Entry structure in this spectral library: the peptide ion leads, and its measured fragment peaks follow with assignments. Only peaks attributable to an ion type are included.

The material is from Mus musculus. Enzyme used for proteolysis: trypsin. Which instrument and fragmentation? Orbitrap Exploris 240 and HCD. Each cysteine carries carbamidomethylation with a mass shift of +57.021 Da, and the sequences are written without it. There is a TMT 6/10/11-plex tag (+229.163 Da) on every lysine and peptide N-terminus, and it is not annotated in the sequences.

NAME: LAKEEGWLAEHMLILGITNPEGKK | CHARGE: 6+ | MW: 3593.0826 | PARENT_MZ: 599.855
(110.071, 364) [immonium H]
(159.091, 131) [immonium W]
(216.098, 63) [int(TN)]
(230.170, 145) [tag ion]
(339.555, 239) [y5^3]
(376.275, 129) [y1]
(395.780, 280) [y3^2]
(451.296, 123) [y4-H2O^2]
(460.302, 224) [y4^2]
(508.828, 1000) [y5^2]
(565.849, 157) [y6^2]
(574.990, 765) [b11^3]
(616.373, 94) [y7^2]
(618.670, 508) [b12^3]
(636.870, 111) [b7^2]
(656.364, 475) [b13^3]
(693.412, 116) [b8^2]
(694.060, 96) [b14^3]
(694.394, 144) [b14^3+i]
(728.931, 159) [b9^2]
(793.451, 630) [b10^2]
(861.981, 124) [b11^2]
Assignment confidence: confident, 99%

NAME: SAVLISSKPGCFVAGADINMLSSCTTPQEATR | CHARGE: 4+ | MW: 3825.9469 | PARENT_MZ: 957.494
(175.119, 136) [y1]
(201.123, 92) [int(IS)]
(230.170, 132) [tag ion]
(276.166, 78) [y2]
(315.129, 87) [int(AGAD)]
(347.203, 131) [y3]
(487.307, 170) [b3]
(600.391, 274) [b4]
(622.902, 1000) [b8^2]
(701.356, 699) [y6]
(713.475, 169) [b5]
(779.954, 132) [b11^2]
(802.404, 219) [y7]
(853.488, 269) [b12^2]
(853.989, 312) [b12^2+i]
(903.023, 347) [b13^2]
(903.451, 255) [y8]
(903.525, 451) [b13^2+i]
(938.541, 230) [b14^2]
(939.042, 343) [b14^2+i]
(967.051, 112) [b15^2]
(967.553, 156) [b15^2+i]
(1002.570, 126) [b16^2]
(1003.071, 183) [b16^2+i]
(1060.083, 616) [b17^2]
(1060.584, 968) [b17^2+i]
(1063.482, 166) [y9]
(1116.626, 87) [b18^2]
(1117.127, 155) [b18^2+i]
(1150.514, 253) [y10]
(1173.647, 186) [b19^2]
(1174.149, 358) [b19^2+i]
(1237.546, 521) [y11]
(1244.797, 104) [b8]
(1350.630, 149) [y12]
Assignment confidence: confident, 99%